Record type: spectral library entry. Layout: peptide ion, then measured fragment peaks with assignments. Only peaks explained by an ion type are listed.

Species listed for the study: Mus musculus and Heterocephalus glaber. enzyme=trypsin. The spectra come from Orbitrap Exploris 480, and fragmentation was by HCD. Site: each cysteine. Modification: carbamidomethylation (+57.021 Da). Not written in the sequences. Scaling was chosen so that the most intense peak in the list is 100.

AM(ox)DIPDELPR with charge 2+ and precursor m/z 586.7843
219.080 26 b2
270.109 15 b3-CH4SO
272.173 13 y2
334.107 52 b3
514.300 30 y4
726.378 100 y6
839.471 12 y7
954.486 16 y8
P(correct): 99%

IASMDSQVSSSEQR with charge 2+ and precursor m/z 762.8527
157.134 18 a2
159.077 11 internal-AS
185.127 13 b2
254.151 14 b3-H2O
272.161 21 b3
303.179 14 y2
334.108 15 internal-SMD
693.316 100 y6
792.385 62 y7
920.445 28 y8
1007.477 40 y9
1122.501 66 y10
1340.571 44 y12
P(correct): 99%

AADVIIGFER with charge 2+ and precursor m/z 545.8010
115.087 19 a2
120.081 11 imm. F
143.081 24 b2
158.091 5 y1-NH3
175.120 32 y1
187.108 11 internal-DV-CO
215.103 8 internal-DV
258.109 69 b3
286.138 8 internal-ADV
287.137 7 y2-NH3
328.187 5 internal-DVI
329.183 34 a4
357.178 27 b4
399.226 7 internal-ADVI
417.246 11 y7++
442.266 5 a5
451.234 6 y3
470.261 8 b5
508.252 61 y4
621.335 99 y5
734.420 100 y6
833.489 20 y7
948.520 41 y8
P(correct): 99%

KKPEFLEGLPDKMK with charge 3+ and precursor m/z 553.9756
120.081 17 imm. F
129.102 41 b2++
147.113 7 y1
199.109 7 internal-PE-CO
227.103 17 internal-PE
257.199 10 b2
309.668 26 y5++
341.182 23 internal-PDK
372.227 6 b6++
374.172 20 internal-PEF
406.248 17 y3
472.224 20 internal-PDKM
487.258 8 internal-PEFL
521.278 9 y4
618.328 100 y5
630.363 16 b5
702.366 22 y12++
731.413 7 y6
743.450 7 b6
788.434 40 y7
899.467 7 y8-H2O
917.477 25 y8
929.510 28 b8
1177.639 8 y10
P(correct): 99%

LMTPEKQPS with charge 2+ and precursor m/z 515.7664
203.103 47 y2
217.137 100 a2
245.132 54 b2
343.181 46 y6++
355.200 20 internal-PEK
459.259 21 y4
483.257 60 internal-PEKQ
685.351 51 y6
P(correct): 95%

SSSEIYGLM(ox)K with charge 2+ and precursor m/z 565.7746
129.103 7 y1-H2O
136.076 8 imm. Y
147.077 51 a2
147.113 7 y1
157.061 19 b2-H2O
175.072 38 b2
189.087 15 internal-SE-CO
199.072 14 internal-SE-H2O
217.082 34 internal-SE
230.150 11 y2-CH4SO
244.093 27 b3-H2O
286.105 11 internal-SSE-H2O
294.148 35 y2
304.115 6 internal-SSE
312.156 8 internal-SEI-H2O
330.167 10 internal-SEI
334.176 14 internal-IYG
343.235 7 y3-CH4SO
373.137 23 b4-H2O
391.146 19 b4
400.256 27 y4-CH4SO
407.233 12 y3
464.254 52 y4
563.320 65 y5-CH4SO
627.318 100 y5
676.405 35 y6-CH4SO
740.402 56 y6
805.443 16 y7-CH4SO
869.450 18 y7
892.481 35 y8-CH4SO
956.476 30 y8
P(correct): 99%